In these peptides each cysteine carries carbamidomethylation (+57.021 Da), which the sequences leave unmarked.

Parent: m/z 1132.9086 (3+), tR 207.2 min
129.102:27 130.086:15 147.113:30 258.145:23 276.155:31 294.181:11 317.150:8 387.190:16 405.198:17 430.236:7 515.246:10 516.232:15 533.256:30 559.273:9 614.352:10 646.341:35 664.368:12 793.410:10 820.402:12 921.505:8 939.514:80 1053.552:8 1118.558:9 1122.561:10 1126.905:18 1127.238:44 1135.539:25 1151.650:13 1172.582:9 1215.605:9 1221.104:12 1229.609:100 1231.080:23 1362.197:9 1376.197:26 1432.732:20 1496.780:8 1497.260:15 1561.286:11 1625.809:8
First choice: KYEGGRELSDFISYLQREATNPPVIQEEK
How sure: 0.90
Calculated mass: 3395.6997 Da
Intensity explained: 82%
Bond coverage: 9 of 28
Protein match: Protein disulfide-isomerase A3 (PDIA3, P30101)
Protein positions: 466-494
Species: Homo sapiens
Measured neutral mass: 3395.704 Da
Order not shown by the fragments: K1-E7, L8-D10, F11-T20, P22-V24
Marked peaks:
* 147.113 = y1
* 276.155 = y2
* 405.198 = y3
* 533.256 = y4
* 646.341 = y5
* 939.514 = y8
* 1053.552 = y9
* 820.402 = b7
* 1135.539 = b10
* 1172.582 = b20(2+)
* 1229.609 = b21(2+)
* 1376.197 = b24(2+)
* 1432.732 = b25(2+)
* 1561.286 = b27(2+)
* 1625.809 = b28(2+)
* 129.102 = y1-18
* 130.086 = y1-17
* 258.145 = y2-18
* 387.190 = y3-18
* 515.246 = y4-18
* 516.232 = y4-17
* 921.505 = y8-18
* 559.273 = b10-18(2+)
* 1126.905 = parent-18(3+)
* 1127.238 = parent-17(3+)
* 294.181 = int PPV
* 664.368 = int PPVIQE

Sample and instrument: The sample was sourced from Homo sapiens. Recorded for this sample: method: Q Exactive, LC-MS/MS. The proteins had been digested by trypsin. Spectra were acquired by HCD fragmentation.